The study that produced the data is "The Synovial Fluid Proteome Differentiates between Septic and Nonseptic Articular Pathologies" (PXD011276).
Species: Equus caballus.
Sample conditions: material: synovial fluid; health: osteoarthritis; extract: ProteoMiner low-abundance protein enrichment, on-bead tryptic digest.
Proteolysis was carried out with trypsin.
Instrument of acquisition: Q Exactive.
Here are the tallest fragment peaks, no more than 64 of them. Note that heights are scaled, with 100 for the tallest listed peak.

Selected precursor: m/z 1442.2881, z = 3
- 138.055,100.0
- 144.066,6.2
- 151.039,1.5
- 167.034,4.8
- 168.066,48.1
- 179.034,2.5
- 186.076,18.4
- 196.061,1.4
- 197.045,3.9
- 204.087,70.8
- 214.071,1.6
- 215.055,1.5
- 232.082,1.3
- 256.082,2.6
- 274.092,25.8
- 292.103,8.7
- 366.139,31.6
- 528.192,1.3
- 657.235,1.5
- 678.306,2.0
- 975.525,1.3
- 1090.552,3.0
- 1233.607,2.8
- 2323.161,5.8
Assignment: unassigned
Measured neutral mass: 4323.842 Da